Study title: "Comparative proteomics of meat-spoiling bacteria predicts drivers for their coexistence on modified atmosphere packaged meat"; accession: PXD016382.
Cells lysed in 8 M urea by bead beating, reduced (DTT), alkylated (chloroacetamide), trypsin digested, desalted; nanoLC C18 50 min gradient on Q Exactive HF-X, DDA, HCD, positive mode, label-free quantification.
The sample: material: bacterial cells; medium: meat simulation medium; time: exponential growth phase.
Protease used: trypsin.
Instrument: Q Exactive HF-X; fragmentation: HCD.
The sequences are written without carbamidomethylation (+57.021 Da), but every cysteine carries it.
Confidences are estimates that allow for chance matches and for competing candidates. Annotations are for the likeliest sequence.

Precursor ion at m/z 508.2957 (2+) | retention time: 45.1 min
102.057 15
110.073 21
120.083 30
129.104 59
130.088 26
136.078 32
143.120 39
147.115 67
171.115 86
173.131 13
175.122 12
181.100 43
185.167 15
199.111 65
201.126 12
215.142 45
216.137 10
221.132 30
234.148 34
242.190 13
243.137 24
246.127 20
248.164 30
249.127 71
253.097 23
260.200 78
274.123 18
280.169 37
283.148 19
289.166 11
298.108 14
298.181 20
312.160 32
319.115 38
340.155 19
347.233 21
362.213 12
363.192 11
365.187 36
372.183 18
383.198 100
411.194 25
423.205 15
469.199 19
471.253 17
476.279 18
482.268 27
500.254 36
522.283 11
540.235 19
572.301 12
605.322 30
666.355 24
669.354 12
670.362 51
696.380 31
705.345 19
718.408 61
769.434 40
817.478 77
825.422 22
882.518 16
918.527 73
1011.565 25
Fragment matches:
147.12 y1
234.15 y2
347.23 y3
476.28 y4
605.32 y5
718.41 y6
817.48 y7
918.53 y8
199.11 b2
298.18 b3
669.35 b6
129.10 y1-H2O
130.09 y1-NH3
216.14 y2-H2O
181.10 b2-H2O
280.17 b3-H2O
171.12 a2
372.18 internal LEE
471.25 internal VLEE
102.06 imm. E
Candidate sequences: {"PTVLEEISK": "99%"}
Backbone bonds with an ion: 8 of 8
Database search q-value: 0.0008
Measured neutral mass: 1014.577 Da
Residues whose order the peaks leave open: none